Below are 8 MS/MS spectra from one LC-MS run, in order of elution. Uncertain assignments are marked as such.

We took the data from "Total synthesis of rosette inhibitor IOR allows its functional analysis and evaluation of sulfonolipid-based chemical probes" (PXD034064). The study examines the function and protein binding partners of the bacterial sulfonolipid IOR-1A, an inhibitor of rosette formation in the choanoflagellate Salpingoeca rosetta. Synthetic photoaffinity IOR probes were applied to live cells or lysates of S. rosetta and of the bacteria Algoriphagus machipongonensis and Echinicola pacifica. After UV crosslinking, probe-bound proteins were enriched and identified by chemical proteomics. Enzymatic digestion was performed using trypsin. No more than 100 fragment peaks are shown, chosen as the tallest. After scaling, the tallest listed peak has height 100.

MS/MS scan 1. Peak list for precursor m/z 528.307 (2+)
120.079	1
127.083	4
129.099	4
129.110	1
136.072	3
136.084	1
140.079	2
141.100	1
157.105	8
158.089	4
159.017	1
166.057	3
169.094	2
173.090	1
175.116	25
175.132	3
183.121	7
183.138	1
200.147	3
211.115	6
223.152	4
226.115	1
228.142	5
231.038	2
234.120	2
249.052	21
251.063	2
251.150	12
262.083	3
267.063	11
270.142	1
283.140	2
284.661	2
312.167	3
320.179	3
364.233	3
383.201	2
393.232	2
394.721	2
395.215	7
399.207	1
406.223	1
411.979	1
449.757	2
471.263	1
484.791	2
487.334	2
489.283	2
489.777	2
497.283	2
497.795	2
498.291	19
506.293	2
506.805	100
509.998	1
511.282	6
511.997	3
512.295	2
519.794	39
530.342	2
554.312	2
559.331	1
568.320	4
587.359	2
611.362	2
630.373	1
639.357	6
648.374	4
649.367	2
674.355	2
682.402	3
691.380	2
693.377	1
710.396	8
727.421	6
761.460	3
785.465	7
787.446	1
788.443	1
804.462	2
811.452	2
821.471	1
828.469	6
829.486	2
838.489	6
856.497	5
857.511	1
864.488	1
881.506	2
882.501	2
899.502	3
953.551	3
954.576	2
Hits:
1. RAPTAAAAK(+43.01)R (90%)
Modified residues: carbamylation on K9; Monoisotopic mass: 1054.5996 Da; Explained intensity: 28%; Backbone bonds with an ion: 8 of 9; Measured neutral mass: 1054.599 Da
Ions assigned:
  519.79 prec-NH3++
  175.12 y1
  710.40 b8
  828.47 y8
  211.12 b2-NH3
  639.36 b7
  228.14 b2
  568.32 b6
  682.40 a8
  200.15 a2
  899.50 y9
  320.18 b7++
  882.50 b9 isotope
  497.28 b5
  811.45 y8-NH3
  881.51 b9
  284.66 b6++
  611.36 a7
  270.14 int. APT
  630.37 y6
  406.22 y8-NH3++
  693.38 b8-NH3
  471.26 y4-NH3
  559.33 y5

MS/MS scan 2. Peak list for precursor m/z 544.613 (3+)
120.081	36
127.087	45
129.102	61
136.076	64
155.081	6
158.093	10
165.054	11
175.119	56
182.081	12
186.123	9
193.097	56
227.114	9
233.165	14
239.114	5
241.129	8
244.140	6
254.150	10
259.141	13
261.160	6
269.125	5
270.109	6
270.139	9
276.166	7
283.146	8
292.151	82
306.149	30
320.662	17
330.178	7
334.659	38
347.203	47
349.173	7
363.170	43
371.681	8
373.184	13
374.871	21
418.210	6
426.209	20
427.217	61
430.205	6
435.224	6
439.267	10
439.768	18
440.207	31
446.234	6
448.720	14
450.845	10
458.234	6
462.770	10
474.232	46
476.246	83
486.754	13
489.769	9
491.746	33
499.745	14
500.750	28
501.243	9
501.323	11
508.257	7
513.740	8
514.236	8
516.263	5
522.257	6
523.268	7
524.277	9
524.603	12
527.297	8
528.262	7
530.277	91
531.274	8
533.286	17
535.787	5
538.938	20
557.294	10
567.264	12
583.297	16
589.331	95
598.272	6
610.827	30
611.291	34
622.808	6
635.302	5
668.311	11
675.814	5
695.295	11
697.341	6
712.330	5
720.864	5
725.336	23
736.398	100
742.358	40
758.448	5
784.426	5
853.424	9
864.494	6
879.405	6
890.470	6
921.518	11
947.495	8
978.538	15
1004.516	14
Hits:
1. SRETHGGK(+43.01)FLEATR (90%)
Modified residues: carbamylation on K8; Monoisotopic mass: 1630.8176 Da; Explained intensity: 45%; Backbone bonds with an ion: 12 of 13; Measured neutral mass: 1630.817 Da
Ions assigned:
  736.40 y6
  589.33 y5
  476.25 y4
  175.12 y1
  347.20 y3
  474.23 b4
  363.17 b7++
  334.66 b6++
  120.08 imm(F)
  611.29 b5
  440.21 b8-NH3++
  306.15 b5++
  725.34 b7
  538.94 prec-NH3+++
  583.30 a5
  1004.52 y9-NH3
  233.17 int. FL-CO
  448.72 b8++
  259.14 y2-NH3
  373.18 b3
  668.31 b6
  158.09 y1-NH3
  227.11 b2-NH3
  947.50 y8-NH3
  513.74 b9-NH3++
  276.17 y2
  330.18 y3-NH3
  890.47 y7-NH3
  244.14 b2
  261.16 int. FL
  879.41 b8-NH3
  522.26 b9++
  697.34 a7
  446.23 a4
  458.23 y4-H2O
  239.11 int. TH

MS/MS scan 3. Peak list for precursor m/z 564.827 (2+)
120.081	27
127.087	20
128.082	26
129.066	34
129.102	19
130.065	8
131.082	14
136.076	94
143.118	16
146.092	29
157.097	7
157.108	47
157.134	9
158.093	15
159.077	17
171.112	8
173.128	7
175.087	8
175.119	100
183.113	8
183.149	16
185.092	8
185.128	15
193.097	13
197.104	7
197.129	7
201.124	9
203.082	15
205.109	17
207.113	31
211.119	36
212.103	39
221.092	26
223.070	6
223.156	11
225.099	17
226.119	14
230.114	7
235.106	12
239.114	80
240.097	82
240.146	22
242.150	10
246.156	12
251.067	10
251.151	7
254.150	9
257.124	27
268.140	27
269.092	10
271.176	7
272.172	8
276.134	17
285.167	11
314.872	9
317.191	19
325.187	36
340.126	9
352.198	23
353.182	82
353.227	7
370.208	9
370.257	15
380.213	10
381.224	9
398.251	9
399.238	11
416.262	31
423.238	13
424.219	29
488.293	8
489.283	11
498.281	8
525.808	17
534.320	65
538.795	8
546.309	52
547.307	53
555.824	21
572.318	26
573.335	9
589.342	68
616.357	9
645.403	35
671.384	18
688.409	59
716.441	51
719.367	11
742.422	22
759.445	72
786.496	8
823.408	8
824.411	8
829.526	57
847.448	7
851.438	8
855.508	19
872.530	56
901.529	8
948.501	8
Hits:
1. QQLAVTK(+43.01)AAR (90%)
Modified residues: carbamylation on K7; Monoisotopic mass: 1127.6411 Da; Explained intensity: 40%; Backbone bonds with an ion: 8 of 9; Measured neutral mass: 1127.639 Da
Ions assigned:
  175.12 y1
  240.10 b2-NH3
  353.18 b3-NH3
  239.11 b2-H2O
  759.45 y7
  589.34 y5
  688.41 y6
  872.53 y8
  157.11 y1-H2O
  424.22 b4-NH3
  257.12 b2
  572.32 y5-NH3
  352.20 b3-H2O
  742.42 y7-NH3
  555.82 prec-H2O++
  317.19 y3
  855.51 y8-NH3
  671.38 y6-NH3
  158.09 y1-NH3
  423.24 b4-H2O
  246.16 y2
  370.21 b3
  488.29 y4

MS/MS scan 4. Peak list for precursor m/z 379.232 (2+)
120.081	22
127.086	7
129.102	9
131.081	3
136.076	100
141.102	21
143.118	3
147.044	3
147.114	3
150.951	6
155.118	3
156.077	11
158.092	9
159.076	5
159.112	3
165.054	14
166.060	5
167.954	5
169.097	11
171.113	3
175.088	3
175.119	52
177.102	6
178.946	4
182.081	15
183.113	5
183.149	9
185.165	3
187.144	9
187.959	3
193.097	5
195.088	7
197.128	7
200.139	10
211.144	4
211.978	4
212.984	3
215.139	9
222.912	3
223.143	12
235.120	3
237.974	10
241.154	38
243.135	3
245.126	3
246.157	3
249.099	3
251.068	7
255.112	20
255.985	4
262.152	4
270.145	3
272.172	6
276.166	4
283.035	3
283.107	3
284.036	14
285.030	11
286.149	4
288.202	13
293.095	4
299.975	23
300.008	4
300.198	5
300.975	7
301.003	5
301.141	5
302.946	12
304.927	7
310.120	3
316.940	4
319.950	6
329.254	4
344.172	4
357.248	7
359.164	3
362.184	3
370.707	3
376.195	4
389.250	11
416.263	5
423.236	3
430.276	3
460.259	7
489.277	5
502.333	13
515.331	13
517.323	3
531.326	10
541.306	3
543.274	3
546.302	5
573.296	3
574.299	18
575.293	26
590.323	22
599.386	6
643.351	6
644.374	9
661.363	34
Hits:
1. GTPLLTR (60%)
Measured neutral mass: 756.449 Da
Ions assigned:
  175.12 y1
  502.33 y4
  389.25 y3
  158.09 y1-NH3
  599.39 y5
  300.20 y5++
  159.08 b2
  276.17 y2
  131.08 a2

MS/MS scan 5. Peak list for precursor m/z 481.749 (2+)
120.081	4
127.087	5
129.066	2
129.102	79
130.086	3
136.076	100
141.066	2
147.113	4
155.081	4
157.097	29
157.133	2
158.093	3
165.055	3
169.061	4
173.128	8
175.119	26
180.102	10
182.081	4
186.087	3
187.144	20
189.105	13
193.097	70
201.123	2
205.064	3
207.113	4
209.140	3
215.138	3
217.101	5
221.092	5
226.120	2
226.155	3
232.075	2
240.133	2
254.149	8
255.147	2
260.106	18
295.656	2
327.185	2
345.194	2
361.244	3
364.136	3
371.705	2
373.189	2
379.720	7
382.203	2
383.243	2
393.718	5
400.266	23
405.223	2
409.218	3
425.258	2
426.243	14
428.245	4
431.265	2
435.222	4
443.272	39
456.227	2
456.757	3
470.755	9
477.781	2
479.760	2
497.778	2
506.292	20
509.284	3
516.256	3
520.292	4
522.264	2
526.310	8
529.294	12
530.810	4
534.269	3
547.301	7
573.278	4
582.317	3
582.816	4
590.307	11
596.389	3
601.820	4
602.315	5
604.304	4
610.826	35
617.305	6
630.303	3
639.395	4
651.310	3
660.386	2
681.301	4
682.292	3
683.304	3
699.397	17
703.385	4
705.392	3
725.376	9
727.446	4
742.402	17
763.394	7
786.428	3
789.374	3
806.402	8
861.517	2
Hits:
1. GVCLM[+15.9949]PK[+43.0058]R (40%)
Measured neutral mass: 961.483 Da
Ions assigned:
  129.10 a2
  443.27 y3
  157.10 b2
  175.12 y1
  260.11 b3
  742.40 y6-CH4SO
  426.24 y3-NH3
  590.31 y4
  806.40 y6
  526.31 y4-CH4SO
  703.39 y5
  573.28 y4-NH3
  639.40 y5-CH4SO
  364.14 int. CLM[+15.9949]
  789.37 y6-NH3
  158.09 y1-NH3
  345.19 a4
  373.19 b4
  425.26 y3-H2O
  456.23 b5-CH4SO
  295.66 y4++

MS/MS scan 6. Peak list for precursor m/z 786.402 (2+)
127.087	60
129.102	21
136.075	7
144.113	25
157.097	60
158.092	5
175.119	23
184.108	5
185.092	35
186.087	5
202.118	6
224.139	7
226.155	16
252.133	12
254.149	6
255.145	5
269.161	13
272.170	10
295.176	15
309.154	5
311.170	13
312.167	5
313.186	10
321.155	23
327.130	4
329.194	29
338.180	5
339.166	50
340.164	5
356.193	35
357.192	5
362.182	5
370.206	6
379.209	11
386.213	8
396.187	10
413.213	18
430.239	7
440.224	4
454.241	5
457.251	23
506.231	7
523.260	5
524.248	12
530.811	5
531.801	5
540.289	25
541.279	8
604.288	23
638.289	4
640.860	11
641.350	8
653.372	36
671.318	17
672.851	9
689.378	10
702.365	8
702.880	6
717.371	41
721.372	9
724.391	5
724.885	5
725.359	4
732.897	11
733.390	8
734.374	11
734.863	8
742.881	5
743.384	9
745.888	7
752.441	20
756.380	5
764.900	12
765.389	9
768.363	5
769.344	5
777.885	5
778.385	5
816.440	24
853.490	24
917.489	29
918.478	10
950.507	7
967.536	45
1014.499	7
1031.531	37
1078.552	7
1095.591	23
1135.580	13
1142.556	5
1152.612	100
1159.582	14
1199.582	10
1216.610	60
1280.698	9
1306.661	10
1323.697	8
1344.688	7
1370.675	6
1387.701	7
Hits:
1. SPK(+43.01)GQNTVLM(+15.99)QGPR (85%)
Modified residues: carbamylation on K3 and oxidation on M10; Monoisotopic mass: 1570.7886 Da; Explained intensity: 64%; Backbone bonds with an ion: 13 of 13; Measured neutral mass: 1570.789 Da
Ions assigned:
  1152.61 y11-CH4SO
  1216.61 y11
  157.10 a2
  339.17 b3-NH3
  967.54 y9-CH4SO
  717.37 y6
  1031.53 y9
  653.37 y6-CH4SO
  356.19 b3
  185.09 b2
  917.49 y8
  329.19 y3
  540.29 y5-CH4SO
  853.49 y8-CH4SO
  816.44 y7
  457.25 y4
  1095.59 y10-CH4SO
  604.29 y5
  175.12 y1
  752.44 y7-CH4SO
  413.21 b4
  1159.58 y10
  269.16 int. PK(+43.01)
  524.25 b5-NH3
  734.37 y13-NH3++
  396.19 b4-NH3
  1199.58 y11-NH3
  272.17 y2
  743.38 y13++ isotope
  541.28 b5
  950.51 b9-H2O
  1387.70 y12
  1014.50 y9-NH3
  1370.68 y12-NH3
  255.15 y2-NH3
  186.09 int. GQ
  742.88 y13++
  778.39 prec-NH3++ isotope
  1142.56 y10-NH3
  158.09 y1-NH3
  312.17 y3-NH3
  523.26 b5-H2O
  454.24 int. PK(+43.01)GQ
  777.89 prec-NH3++
  338.18 b3-H2O
  440.22 y4-NH3
  638.29 b6-NH3

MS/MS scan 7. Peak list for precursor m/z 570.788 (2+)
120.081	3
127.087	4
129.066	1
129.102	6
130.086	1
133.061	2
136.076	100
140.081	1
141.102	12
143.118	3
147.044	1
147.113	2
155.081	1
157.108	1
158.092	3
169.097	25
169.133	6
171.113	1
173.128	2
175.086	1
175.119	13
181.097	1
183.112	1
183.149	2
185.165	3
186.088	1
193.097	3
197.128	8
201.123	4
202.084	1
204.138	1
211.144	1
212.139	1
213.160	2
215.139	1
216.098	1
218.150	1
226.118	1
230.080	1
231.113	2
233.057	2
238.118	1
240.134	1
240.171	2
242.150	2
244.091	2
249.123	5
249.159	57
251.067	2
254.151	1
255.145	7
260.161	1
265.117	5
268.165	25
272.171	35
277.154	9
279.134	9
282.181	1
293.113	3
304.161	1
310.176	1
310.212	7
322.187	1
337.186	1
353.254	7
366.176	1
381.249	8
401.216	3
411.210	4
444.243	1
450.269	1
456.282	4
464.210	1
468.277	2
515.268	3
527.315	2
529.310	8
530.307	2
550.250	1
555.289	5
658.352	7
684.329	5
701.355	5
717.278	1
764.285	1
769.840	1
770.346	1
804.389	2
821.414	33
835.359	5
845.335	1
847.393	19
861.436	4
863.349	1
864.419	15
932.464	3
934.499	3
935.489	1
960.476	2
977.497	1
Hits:
1. YIYEK(+43.01)EPR (75%)
Measured neutral mass: 1139.561 Da
Ions assigned:
  136.08 imm(Y)
  249.16 a2
  272.17 y2
  847.39 y6-NH3
  864.42 y6
  175.12 y1
  277.15 b2
  255.15 y2-NH3
  265.12 int. YE-CO
  555.29 y4-NH3
  684.33 y5-NH3
  701.36 y5
  293.11 int. YE
  158.09 y1-NH3
  401.22 y3
  960.48 y7-NH3
  977.50 y7
  157.11 y1-H2O
  464.21 int. YEK(+43.01)

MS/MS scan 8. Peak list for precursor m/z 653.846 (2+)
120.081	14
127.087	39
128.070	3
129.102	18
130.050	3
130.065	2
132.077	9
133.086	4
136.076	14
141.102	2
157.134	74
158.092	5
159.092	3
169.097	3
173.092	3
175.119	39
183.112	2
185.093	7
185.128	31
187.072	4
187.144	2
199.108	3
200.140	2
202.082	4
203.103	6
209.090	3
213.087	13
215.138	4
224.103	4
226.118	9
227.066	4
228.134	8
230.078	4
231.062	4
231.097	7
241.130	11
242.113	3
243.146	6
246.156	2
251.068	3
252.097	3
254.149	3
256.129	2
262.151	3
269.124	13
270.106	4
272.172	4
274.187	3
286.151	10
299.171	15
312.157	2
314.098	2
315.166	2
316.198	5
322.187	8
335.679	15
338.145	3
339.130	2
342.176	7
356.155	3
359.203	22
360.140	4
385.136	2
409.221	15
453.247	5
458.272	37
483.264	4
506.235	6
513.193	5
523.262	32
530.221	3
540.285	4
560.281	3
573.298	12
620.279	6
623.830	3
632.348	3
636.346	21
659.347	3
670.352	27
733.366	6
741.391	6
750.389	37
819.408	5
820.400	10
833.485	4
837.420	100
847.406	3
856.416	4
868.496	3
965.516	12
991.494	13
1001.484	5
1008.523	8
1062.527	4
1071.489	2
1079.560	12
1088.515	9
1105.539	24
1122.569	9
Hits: not identified
Measured neutral mass: 1305.677 Da